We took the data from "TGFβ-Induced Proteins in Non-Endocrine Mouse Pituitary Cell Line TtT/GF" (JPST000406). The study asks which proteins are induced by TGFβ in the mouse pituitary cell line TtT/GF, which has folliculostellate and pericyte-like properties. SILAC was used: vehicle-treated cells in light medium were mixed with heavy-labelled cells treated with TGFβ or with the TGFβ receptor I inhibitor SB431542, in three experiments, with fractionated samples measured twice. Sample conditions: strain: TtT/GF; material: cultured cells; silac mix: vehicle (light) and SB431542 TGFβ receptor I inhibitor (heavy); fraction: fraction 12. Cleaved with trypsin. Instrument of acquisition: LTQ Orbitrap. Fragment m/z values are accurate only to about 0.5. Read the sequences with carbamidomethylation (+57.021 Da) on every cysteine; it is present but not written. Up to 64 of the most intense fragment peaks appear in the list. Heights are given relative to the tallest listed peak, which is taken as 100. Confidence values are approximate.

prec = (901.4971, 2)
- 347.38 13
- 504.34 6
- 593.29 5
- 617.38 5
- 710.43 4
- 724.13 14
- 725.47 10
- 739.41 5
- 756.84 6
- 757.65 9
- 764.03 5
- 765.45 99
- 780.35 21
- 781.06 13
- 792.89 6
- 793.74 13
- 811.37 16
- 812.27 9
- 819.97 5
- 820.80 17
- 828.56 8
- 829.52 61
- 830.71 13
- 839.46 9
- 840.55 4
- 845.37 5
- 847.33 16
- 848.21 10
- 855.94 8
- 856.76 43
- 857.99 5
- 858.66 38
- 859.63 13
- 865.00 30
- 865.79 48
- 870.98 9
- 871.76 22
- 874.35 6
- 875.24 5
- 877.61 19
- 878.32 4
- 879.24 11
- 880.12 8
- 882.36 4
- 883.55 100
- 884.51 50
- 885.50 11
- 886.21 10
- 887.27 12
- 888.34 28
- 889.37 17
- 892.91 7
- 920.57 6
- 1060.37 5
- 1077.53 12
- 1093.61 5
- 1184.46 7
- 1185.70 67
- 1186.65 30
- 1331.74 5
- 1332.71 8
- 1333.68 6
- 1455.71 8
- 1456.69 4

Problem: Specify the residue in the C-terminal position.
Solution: Lysine (K).

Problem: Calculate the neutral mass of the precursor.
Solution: 1800.980 Da, i.e. (m/z − 1.00728) × 2.

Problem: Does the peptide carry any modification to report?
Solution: Yes, this peptide has a heavy SILAC label on K12 and a heavy SILAC label on K15.

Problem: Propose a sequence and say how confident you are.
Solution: IEINFPAEYPFK(+6.02)PPK(+6.02)
Reliability: 0.99

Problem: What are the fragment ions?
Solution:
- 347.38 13 y(3)
- 504.34 6 none
- 593.29 5 y(10)^2
- 617.38 5 b(5)
- 710.43 4 none
- 724.13 14 y(12)^2
- 725.47 10 y(6)
- 739.41 5 none
- 756.84 6 none
- 757.65 9 none
- 764.03 5 none
- 765.45 99 none
- 780.35 21 y(13)^2
- 781.06 13 none
- 792.89 6 none
- 793.74 13 none
- 811.37 16 none
- 812.27 9 none
- 819.97 5 none
- 820.80 17 none
- 828.56 8 none
- 829.52 61 none
- 830.71 13 none
- 839.46 9 none
- 840.55 4 none
- 845.37 5 none
- 847.33 16 none
- 848.21 10 none
- 855.94 8 none
- 856.76 43 none
- 857.99 5 none
- 858.66 38 none
- 859.63 13 none
- 865.00 30 none
- 865.79 48 none
- 870.98 9 none
- 871.76 22 none
- 874.35 6 none
- 875.24 5 none
- 877.61 19 none
- 878.32 4 none
- 879.24 11 none
- 880.12 8 none
- 882.36 4 none
- 883.55 100 none
- 884.51 50 none
- 885.50 11 none
- 886.21 10 none
- 887.27 12 none
- 888.34 28 y(7)
- 889.37 17 y(7) isotope
- 892.91 7 none
- 920.57 6 none
- 1060.37 5 b(9)-17
- 1077.53 12 b(9)
- 1093.61 5 none
- 1184.46 7 none
- 1185.70 67 y(10)
- 1186.65 30 y(10) isotope
- 1331.74 5 none
- 1332.71 8 y(11)
- 1333.68 6 y(11) isotope
- 1455.71 8 b(12)
- 1456.69 4 b(12) isotope

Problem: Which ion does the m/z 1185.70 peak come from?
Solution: The identity of the m/z 1185.70 peak is y(10): the last 10 residues (PAEYPFKPPK), charge 1+.

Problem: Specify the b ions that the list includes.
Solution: b5, b9 and b12.